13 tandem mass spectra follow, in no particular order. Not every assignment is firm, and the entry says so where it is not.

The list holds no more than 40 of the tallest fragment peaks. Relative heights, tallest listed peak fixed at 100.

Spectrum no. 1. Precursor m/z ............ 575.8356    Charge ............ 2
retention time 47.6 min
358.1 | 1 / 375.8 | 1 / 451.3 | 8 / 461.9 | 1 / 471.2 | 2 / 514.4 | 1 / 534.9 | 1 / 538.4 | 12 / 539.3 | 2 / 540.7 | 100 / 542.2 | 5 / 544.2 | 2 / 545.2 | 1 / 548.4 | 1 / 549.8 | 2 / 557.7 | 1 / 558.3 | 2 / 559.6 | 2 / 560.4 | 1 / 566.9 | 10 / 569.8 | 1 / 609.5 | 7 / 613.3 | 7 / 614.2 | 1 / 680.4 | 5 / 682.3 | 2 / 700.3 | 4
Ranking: {"VEEIAASK(tmtpro)": 0.99}
Share of listed intensity explained: 34%
Source protein: Large ribosomal subunit protein eL20 (RPL18A, Q02543)
Location: 129-136
Precursor neutral mass: 1149.657 Da
Ion assignments: 538.4 is y2, 566.9 is parent-H2O 2+, 451.3 is y1, 609.5 is y3, 613.3 is b6, 680.4 is y4, 542.2 is b5, 700.3 is b7, 471.2 is b4, 539.3 is y2 isotope, 614.2 is b6 isotope

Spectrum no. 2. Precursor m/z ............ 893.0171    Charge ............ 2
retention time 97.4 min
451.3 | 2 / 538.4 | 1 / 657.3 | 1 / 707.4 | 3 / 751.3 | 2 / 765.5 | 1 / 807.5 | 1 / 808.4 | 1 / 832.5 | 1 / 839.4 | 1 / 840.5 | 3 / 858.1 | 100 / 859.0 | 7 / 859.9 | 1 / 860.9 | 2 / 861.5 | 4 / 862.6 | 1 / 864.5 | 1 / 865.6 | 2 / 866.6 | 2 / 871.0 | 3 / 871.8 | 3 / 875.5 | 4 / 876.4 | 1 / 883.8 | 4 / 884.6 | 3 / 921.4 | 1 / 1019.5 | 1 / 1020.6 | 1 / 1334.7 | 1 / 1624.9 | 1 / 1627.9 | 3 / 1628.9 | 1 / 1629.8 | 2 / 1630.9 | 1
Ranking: {"(tmtpro)-MNQEIVNLSK(tmtpro) selected as M+1": 0.80}
Precursor neutral mass: 1784.020 Da (M+1 peak)
Ion assignments: 451.3 is y1, 765.5 is y4, 538.4 is y2

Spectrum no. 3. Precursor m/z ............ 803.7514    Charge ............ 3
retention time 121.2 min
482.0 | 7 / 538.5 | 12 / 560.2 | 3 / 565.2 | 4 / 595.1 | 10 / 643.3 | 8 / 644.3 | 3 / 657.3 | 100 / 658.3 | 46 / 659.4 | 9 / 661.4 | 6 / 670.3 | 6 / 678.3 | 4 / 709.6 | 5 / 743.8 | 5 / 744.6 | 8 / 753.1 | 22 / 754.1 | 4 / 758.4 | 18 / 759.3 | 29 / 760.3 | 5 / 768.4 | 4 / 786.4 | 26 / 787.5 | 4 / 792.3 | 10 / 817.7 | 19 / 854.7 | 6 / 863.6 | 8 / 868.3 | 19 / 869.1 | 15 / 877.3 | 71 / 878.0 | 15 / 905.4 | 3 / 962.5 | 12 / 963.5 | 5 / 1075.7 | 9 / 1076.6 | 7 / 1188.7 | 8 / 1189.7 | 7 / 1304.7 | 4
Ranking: {"(tmtpro)-VASVSDVLLDNSFTPPC(cam)QR": 0.99}
Share of listed intensity explained: 69%
Source protein: Acetyl-CoA carboxylase 1 (ACACA, Q13085)
Location: 1214-1232
Precursor neutral mass: 2408.232 Da
Ion assignments: 657.3 is y5, 877.3 is b14 2+, 658.3 is y5 isotope, 753.1 is b12 2+, 868.3 is b14-H2O 2+, 817.7 is b13-H2O 2+, 758.4 is y6, 538.5 is b8 2+, 962.5 is b7, 595.1 is b9 2+, 1075.7 is b8, 1188.7 is b9, 863.6 is b6, 1076.6 is b8 isotope, 1189.7 is b9 isotope, 661.4 is b4, 709.6 is b11 2+, 963.5 is b7 isotope, 560.2 is y4, 905.4 is y7

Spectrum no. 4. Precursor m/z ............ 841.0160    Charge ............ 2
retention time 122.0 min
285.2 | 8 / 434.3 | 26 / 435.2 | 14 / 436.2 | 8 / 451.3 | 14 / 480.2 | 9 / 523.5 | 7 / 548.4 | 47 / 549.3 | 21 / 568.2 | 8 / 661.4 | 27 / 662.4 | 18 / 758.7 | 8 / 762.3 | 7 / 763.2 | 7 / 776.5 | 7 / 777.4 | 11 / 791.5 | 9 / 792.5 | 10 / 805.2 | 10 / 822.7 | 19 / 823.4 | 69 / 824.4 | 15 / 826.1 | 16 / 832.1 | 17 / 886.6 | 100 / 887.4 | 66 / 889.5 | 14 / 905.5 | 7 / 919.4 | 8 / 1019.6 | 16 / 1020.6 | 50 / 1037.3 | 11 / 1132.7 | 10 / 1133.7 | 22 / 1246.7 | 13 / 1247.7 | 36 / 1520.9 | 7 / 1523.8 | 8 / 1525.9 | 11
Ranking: {"(tmtpro)-EPLFLDLPK(tmtpro) selected as M+1": 0.99}
Share of listed intensity explained: 38%
Source protein: Cathepsin L2 (CTSV, O60911)
Location: 108-116
Precursor neutral mass: 1680.017 Da (M+1 peak)
Ion assignments: 886.6 is b5-H2O, 548.4 is y2, 661.4 is y3, 434.3 is b1, 549.3 is y2 isotope, 1019.6 is b6, 451.3 is y1, 889.5 is y5, 1246.7 is y8, 1132.7 is b7 or y7-NH3, 791.5 is b4, 776.5 is y4

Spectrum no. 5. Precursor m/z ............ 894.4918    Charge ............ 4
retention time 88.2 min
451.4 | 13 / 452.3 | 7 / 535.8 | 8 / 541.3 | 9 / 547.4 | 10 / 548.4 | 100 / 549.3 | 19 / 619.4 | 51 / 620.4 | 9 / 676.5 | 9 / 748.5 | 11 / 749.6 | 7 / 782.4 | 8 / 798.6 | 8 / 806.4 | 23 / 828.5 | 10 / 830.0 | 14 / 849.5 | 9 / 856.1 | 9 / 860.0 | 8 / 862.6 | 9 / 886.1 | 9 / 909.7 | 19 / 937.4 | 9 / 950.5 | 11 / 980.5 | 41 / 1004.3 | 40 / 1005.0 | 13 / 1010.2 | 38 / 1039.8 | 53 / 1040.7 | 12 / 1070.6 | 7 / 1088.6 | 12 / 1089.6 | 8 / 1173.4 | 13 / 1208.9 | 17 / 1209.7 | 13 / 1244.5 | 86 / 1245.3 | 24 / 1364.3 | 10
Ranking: {"(tmtpro)-ALQRPSAAAPQAEN(deam)GPAAAPAVAAPAATEAPK(tmtpro)": 0.85}
Share of listed intensity explained: 59%
Source protein: Spliceosome associated factor 3, U4/U6 recycling protein (SART3, Q15020)
Location: 919-950
Precursor neutral mass: 3573.938 Da
Ion assignments: 548.4 is y2, 1244.5 is b24 2+, 1039.8 is b19 2+, 619.4 is y3, 1004.3 is b18 2+, 549.3 is y2 isotope, 1208.9 is b23 2+, 1173.4 is b22 2+, 451.4 is y1, 1088.6 is y8, 748.5 is y4, 849.5 is y5, 856.1 is y16 2+ or b14 2+, 620.4 is y3 isotope, 1089.6 is y8 isotope, 798.6 is b13 2+, 1070.6 is y8-H2O

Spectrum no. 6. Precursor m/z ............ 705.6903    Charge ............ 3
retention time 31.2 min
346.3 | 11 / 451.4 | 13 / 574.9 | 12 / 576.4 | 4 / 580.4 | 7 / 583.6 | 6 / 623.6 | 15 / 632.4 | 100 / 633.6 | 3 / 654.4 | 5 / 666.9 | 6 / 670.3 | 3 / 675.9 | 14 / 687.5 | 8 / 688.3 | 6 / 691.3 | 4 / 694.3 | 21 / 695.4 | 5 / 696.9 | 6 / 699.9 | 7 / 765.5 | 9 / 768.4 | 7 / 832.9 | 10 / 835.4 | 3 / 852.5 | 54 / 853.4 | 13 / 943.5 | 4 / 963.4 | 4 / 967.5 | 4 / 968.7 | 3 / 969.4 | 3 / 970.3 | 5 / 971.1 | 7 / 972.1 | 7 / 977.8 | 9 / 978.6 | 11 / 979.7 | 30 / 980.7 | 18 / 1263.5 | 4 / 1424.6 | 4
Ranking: {"(tmtpro)-RDDNSAANN(deam)SANEK(tmtpro)": 0.98}
Share of listed intensity explained: 71%
Source protein: Eukaryotic translation initiation factor 4 gamma 2 (EIF4G2, P78344)
Location: 58-71
Precursor neutral mass: 2114.049 Da
Ion assignments: 632.4 is b9 2+, 852.5 is y5, 694.3 is y3, 623.6 is b9-H2O 2+ or b9-NH3 2+, 675.9 is b10 2+, 451.4 is y1, 853.4 is y5 isotope, 574.9 is b8 2+, 346.3 is b3 2+, 832.9 is b13 2+, 765.5 is y4, 580.4 is y2, 768.4 is b12 2+, 699.9 is parent-H2O 3+, 666.9 is b10-H2O 2+, 695.4 is y3 isotope, 691.3 is b3, 1263.5 is b9, 967.5 is y6, 963.4 is b6, 1424.6 is y11, 576.4 is b2, 835.4 is y5-NH3

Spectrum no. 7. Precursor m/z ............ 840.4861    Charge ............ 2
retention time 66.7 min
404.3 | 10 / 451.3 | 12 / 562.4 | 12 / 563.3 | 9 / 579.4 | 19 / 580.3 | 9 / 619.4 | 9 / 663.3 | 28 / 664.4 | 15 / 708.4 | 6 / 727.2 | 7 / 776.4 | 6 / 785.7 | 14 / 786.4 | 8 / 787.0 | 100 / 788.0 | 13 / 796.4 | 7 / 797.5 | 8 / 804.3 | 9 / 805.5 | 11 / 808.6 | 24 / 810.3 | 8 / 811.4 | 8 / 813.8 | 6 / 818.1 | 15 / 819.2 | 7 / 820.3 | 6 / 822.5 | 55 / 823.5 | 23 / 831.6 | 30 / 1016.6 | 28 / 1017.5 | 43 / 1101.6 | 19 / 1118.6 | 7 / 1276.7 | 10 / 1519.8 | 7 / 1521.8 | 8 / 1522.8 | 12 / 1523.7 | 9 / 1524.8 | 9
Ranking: {"(tmtpro)-VSATPGPADQK(tmtpro) selected as M+1": 0.98}
Share of listed intensity explained: 20%
Source protein: Centrosome-associated protein ALMS1 (ALMS1, Q8TCU4)
Location: 743-753
Precursor neutral mass: 1678.958 Da (M+1 peak)
Ion assignments: 663.3 is b4, 1016.6 is y7, 579.4 is y2, 664.4 is b4 isotope, 562.4 is b3, 451.3 is y1, 404.3 is b1, 580.3 is y2 isotope

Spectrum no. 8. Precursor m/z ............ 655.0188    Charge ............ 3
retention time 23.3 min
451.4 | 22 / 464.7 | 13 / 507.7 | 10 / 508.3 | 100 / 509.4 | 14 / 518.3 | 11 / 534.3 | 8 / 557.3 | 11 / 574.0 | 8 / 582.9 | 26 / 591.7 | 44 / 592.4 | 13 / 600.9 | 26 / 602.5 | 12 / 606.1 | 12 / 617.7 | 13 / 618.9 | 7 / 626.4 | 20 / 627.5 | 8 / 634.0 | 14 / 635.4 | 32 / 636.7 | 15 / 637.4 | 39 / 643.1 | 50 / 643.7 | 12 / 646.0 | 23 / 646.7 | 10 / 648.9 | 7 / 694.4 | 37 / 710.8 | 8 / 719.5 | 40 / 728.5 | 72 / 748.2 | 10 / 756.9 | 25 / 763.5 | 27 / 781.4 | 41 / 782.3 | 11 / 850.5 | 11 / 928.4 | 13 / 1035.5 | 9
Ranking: {"K(tmtpro)TTQSGQM(ox)SGEGK(tmtpro)": 0.90, "(tmtpro)-KTTQSGQM(ox)SGEGK(tmtpro)": 0.05}
The site of the modification is ambiguous.
Share of listed intensity explained: 74%
Source protein: Cleavage and polyadenylation specificity factor subunit 6 (CPSF6, Q16630)
Location: 173-185
Precursor neutral mass: 1962.035 Da
Ion assignments (best match): 508.3 is y2, 728.5 is b11 2+, 591.7 is b8 2+, 781.4 is y5, 719.5 is b11-H2O 2+, 637.4 is y3, 694.4 is y4, 635.4 is b3 or b9 2+, 763.5 is b4, 600.9 is y9 2+, 582.9 is b8-H2O 2+, 756.9 is b12 2+ or y12-H2O 2+, 451.4 is y1, 626.4 is b9-H2O 2+, 509.4 is y2 isotope, 464.7 is y6 2+, 928.4 is y6, 557.3 is y8 2+, 518.3 is b7 2+, 782.3 is y5 isotope, 850.5 is b5, 1035.5 is b7, 534.3 is b2

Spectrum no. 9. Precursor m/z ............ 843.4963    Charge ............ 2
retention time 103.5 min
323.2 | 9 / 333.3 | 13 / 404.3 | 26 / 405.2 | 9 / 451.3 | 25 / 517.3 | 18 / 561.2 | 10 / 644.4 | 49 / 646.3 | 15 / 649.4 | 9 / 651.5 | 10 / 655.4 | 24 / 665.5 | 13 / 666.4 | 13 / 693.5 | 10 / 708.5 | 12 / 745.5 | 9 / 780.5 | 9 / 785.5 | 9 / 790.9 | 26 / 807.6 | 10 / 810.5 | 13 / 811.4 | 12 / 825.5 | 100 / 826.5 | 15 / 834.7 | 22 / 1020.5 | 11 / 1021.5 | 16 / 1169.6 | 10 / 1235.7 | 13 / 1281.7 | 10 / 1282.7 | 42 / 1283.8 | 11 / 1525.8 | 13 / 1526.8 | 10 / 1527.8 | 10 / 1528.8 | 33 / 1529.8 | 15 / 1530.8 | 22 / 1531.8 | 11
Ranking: {"(tmtpro)-VIEVC(cam)DLTK(tmtpro) selected as M+1": 0.99}
Share of listed intensity explained: 22%
Source protein: Phagosome assembly factor 1 (PHAF1, Q9BSU1)
Location: 78-86
Precursor neutral mass: 1684.978 Da (M+1 peak)
Ion assignments: 404.3 is b1, 451.3 is y1, 517.3 is b2, 1021.5 is y6-H2O, 646.3 is b3, 665.5 is y3, 1020.5 is b6, 1281.7 is y8, 405.2 is b1 isotope, 745.5 is b4, 780.5 is y4

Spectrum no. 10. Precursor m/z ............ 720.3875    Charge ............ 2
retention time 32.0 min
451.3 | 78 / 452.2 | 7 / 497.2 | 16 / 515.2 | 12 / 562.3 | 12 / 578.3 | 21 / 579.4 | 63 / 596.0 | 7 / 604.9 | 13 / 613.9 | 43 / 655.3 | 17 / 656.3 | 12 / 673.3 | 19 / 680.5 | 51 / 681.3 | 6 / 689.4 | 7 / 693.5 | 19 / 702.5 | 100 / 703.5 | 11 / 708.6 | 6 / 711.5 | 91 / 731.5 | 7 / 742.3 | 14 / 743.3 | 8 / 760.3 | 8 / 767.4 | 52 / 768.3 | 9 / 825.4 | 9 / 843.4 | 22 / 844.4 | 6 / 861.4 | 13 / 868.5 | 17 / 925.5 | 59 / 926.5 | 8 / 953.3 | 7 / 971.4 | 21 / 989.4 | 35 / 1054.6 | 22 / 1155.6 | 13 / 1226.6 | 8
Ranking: {"NVATEGTSTQK(tmtpro)": 0.99}
Share of listed intensity explained: 79%
Source protein: ATP-dependent RNA helicase DDX24 (DDX24, Q9GZR7)
Location: 106-116
Precursor neutral mass: 1438.760 Da
Ion assignments: 711.5 is parent-H2O 2+, 451.3 is y1, 579.4 is y2, 925.5 is y6, 767.4 is y4, 680.5 is y3, 613.9 is y9 2+, 989.4 is b10, 843.4 is b9-H2O, 1054.6 is y7, 578.3 is y8 2+, 971.4 is b10-H2O, 673.3 is b7, 868.5 is y5, 655.3 is b7-H2O, 497.2 is b5-H2O, 742.3 is b8-H2O, 1155.6 is y8, 604.9 is y9-H2O 2+, 861.4 is b9, 515.2 is b5, 562.3 is y2-NH3, 768.3 is y4 isotope, 926.5 is y6 isotope, 1226.6 is y9, 760.3 is b8, 452.2 is y1 isotope, 681.3 is y3 isotope

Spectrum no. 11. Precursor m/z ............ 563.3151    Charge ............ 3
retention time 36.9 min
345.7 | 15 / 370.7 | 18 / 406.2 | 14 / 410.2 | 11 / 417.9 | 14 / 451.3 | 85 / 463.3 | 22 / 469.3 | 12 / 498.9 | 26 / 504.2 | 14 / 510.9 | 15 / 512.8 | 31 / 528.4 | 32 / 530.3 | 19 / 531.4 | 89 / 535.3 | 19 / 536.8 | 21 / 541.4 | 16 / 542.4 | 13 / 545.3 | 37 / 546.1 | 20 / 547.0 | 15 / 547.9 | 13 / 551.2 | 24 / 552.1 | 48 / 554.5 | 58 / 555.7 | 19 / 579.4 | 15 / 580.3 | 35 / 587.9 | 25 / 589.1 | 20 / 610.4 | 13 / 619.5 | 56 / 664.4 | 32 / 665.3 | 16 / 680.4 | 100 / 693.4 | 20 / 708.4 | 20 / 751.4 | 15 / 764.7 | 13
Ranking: {"HVVQSISTQQEK(tmtpro)": 0.99}
Share of listed intensity explained: 32%
Source protein: ATP synthase peripheral stalk subunit b, mitochondrial (ATP5PB, P24539)
Location: 222-233
Precursor neutral mass: 1686.923 Da
Ion assignments: 451.3 is y1, 619.5 is b11 2+, 580.3 is y2, 664.4 is b6, 512.8 is y6 2+, 551.2 is b5, 708.4 is y3, 665.3 is b6 isotope, 751.4 is b7, 417.9 is b8-H2O 2+, 610.4 is b11-H2O 2+, 469.3 is y5 2+

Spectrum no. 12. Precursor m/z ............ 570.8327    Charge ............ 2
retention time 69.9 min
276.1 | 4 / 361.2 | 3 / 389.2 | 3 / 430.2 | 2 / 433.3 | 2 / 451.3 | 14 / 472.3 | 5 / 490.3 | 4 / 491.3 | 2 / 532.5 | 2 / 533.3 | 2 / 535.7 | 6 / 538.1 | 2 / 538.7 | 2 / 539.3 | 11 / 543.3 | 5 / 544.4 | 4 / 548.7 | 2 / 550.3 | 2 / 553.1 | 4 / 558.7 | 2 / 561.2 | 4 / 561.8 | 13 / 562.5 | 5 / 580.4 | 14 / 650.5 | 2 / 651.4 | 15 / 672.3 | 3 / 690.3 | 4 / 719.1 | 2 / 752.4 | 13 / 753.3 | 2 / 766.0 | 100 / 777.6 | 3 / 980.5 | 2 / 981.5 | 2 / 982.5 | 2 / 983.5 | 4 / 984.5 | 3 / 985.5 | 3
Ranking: {"FGALTAEK(tmtpro)": 0.99}
Share of listed intensity explained: 38%
Source protein: Acyl-protein thioesterase 2 (LYPLA2, O95372)
Location: 183-190
Precursor neutral mass: 1139.651 Da
Ion assignments: 651.4 is y3, 580.4 is y2, 451.3 is y1, 752.4 is y4, 561.8 is parent-H2O 2+, 543.3 is b6-H2O, 472.3 is b5-H2O, 561.2 is b6, 690.3 is b7, 490.3 is b5, 276.1 is b3, 361.2 is a4, 672.3 is b7-H2O, 389.2 is b4, 753.3 is y4 isotope

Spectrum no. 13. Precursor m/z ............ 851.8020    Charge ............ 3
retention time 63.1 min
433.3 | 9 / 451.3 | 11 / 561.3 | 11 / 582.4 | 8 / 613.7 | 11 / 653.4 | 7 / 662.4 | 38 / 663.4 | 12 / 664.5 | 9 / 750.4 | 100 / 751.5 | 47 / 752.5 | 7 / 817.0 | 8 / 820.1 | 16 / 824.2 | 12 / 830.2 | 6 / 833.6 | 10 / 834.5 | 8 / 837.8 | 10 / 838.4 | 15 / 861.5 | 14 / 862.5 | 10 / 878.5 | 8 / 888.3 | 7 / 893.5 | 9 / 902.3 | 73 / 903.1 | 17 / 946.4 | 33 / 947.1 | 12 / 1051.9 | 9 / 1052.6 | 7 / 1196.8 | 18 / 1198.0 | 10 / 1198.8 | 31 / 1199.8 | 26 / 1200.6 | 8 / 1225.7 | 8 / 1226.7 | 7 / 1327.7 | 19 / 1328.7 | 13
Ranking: {"(tmtpro)-QQTPPSQQQPLHQPAMK(tmtpro) selected as M+1": 0.98}
Share of listed intensity explained: 63%
Source protein: Trinucleotide repeat-containing gene 6A protein (TNRC6A, Q8NDV7)
Location: 1468-1484
Precursor neutral mass: 2552.384 Da (M+1 peak)
Ion assignments: 750.4 is y4, 902.3 is b13 2+, 751.5 is y4 isotope, 662.4 is b3, 946.4 is y14 2+, 1327.7 is b9, 861.5 is y5-NH3, 1328.7 is b9 isotope, 663.4 is b3 isotope, 451.3 is y1, 561.3 is b2, 613.7 is y8 2+, 837.8 is b12 2+, 433.3 is b1, 582.4 is y2, 1225.7 is y8, 878.5 is y5, 1226.7 is y8 isotope, 653.4 is y3

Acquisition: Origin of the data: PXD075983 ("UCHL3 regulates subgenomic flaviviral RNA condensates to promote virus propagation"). The material is from Homo sapiens. The study asks which host proteins associate with Zika virus subgenomic flaviviral RNA (sfRNA) during infection. HEK293 cells expressing a BoxB-tagged sfRNA or a control RNA motif together with the BASU biotin ligase were infected with Zika virus or mock-infected, and biotinylated proteins were captured on streptavidin and quantified by isobaric-labelled LC-MS/MS. Conditions of this sample: strain: HEK293; material: streptavidin pulldown of cell lysate; extract: biotinylated proteins (BASU proximity labelling, streptavidin enrichment); mixed conditions: ZIKV sfRNA-BoxB or control RNA motif, Zika virus or mock infection. The peptides result from digestion with trypsin. Instrument = Q Exactive HF; fragmentation = CID. Fragment tolerance: 0.5 m/z.